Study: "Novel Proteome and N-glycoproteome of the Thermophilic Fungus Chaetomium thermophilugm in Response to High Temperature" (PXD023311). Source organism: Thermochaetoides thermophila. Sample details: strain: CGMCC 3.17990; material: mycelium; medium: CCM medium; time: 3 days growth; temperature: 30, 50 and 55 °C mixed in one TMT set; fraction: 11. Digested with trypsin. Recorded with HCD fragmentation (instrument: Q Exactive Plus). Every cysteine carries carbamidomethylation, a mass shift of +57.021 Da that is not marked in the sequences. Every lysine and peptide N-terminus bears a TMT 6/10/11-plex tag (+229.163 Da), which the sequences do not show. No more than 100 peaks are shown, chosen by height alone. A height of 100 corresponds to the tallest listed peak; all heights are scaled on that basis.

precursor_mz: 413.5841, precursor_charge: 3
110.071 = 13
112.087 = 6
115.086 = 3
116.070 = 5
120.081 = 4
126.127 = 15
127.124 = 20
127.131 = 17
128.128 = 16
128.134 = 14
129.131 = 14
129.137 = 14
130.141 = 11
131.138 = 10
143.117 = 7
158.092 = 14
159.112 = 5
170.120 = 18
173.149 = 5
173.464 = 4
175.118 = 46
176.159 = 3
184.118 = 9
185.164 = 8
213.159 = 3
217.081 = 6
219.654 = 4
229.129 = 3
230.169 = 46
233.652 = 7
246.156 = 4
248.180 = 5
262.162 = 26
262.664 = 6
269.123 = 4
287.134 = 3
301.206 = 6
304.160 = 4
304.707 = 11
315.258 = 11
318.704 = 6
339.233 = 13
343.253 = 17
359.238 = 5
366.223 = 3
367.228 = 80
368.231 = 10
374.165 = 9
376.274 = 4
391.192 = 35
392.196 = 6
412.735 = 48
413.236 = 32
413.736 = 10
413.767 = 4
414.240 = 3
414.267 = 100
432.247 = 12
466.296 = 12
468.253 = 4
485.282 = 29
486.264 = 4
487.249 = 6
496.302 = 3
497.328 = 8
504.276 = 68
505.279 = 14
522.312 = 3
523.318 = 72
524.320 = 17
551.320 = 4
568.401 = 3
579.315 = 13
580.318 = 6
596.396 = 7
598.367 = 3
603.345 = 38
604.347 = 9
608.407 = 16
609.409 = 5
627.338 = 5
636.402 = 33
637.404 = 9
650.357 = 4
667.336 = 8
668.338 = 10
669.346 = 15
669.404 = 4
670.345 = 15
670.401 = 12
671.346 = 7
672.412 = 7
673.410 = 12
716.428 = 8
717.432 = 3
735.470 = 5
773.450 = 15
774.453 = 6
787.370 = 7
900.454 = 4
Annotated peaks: y1 +R (175.118) | y2 +E (304.160) | y3 +S (391.192) | y4 +L (504.276) | y5 +V (603.345) | y6 +L (716.428) | y7 +G (773.450) | b1 +H (367.228) | b1++ (184.118) | b2 +V (466.296) | b2++ (233.652) | b3 +G (523.318) | b3++ (262.162) | b4 +L (636.402) | b4++ (318.704) | b5 +V (735.470) | y1-NH3 (158.092) | y2-NH3 (287.134) | y3-NH3 (374.165) | y4-H2O (486.264) | y4-NH3 (487.249) | a1 (339.233) | a4 (608.407) | internal LV-CO (185.164) | internal LV (213.159) | internal SE (217.081) | Imm-H (110.071) | Imm-R-NH3 (112.087) | tag ion (230.169) | reporter ion (126.127) | reporter ion (127.124) | reporter ion (127.131) | reporter ion (128.128) | reporter ion (128.134) | reporter ion (129.131) | reporter ion (129.137) | reporter ion (130.141) | reporter ion (131.138) | b3++ M+1 (262.664) | b1 M+1 (368.231) | y3 M+1 (392.196) | y4 M+1 (505.279) | b3 M+1 (524.320) | y5 M+1 (604.347) | a4 M+1 (609.409) | b4 M+1 (637.404) | y6 M+1 (717.432) | y7 M+1 (774.453)
Interpretation: HVGLVLSER
Est. probability: 99%
Modifications: only the fixed ones; Formula: C52[13C]4H96N15[15N]O15; Precursor error: -3.3 ppm; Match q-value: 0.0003; Neutral mass: 1237.730 Da